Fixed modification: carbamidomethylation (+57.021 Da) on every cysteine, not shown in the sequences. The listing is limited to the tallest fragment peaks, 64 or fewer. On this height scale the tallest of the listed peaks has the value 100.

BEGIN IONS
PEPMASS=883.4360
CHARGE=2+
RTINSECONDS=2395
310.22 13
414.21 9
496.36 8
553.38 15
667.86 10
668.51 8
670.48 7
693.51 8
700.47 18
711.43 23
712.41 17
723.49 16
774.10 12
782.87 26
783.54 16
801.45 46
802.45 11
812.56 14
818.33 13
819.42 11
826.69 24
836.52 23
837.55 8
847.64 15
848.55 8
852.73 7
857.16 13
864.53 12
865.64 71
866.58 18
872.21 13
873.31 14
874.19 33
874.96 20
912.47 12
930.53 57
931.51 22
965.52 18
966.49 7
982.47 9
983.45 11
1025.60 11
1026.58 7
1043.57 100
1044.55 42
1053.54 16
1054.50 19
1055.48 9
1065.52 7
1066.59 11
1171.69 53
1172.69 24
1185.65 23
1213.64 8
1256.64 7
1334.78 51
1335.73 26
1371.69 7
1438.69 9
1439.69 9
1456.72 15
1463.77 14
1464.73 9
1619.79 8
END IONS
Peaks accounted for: 310.22 = y2 +YK, 496.36 = y4 +SV, 553.38 = y5 +G, 700.47 = y6 +F, 801.45 = y7 +T, 930.53 = y8 +E, 1043.57 = y9 +L, 1171.69 = y10 +K, 1334.78 = y11 +Y, 667.86 = y11^2, 1463.77 = y12 +E, 782.87 = y13^2 +T, 826.69 = y14^2 +S, 723.49 = b6, 836.52 = b7 +L, 965.52 = b8 +E, 1066.59 = b9 +T, 1213.64 = b10 +F, 1456.72 = b13 +GSV, 1619.79 = b14 +Y, 912.47 = y8-H2O, 1025.60 = y9-H2O, 774.10 = y13-H2O^2, 414.21 = b4-H2O, 670.48 = b12-H2O^2, 1438.69 = b13-H2O, 1439.69 = b13-NH3, 1185.65 = a10, 874.19 = precursor-H2O^2, 802.45 = y7+i, 837.55 = b7+i, 931.51 = y8+i, 966.49 = b8+i, 1044.55 = y9+i, 1172.69 = y10+i, 1335.73 = y11+i, 1464.73 = y12+i
Suggested sequence: NSTEYKLETFGSVYK
Confidence: 99%
PTMs: none; Calculated monoisotopic mass: 1764.8570 Da; Precursor mass error: +0.2 ppm; Intensity explained: 67%; Backbone bonds with an ion: 13 of 14; From protein: 40S ribosomal protein S7 (CHLRE_12g498900v5, A8JGI9); Species: Chlamydomonas reinhardtii; Order taken from the database: S12-V13

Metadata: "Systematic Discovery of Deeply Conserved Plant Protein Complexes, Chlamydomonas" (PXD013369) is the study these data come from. The sample was taken from Chlamydomonas reinhardtii. Sample details: run type: fraction series; material: whole cells; fraction: 50. Protein cleavage by trypsin. How were the ions fragmented? By CID. Fragment m/z values are accurate only to about 0.5.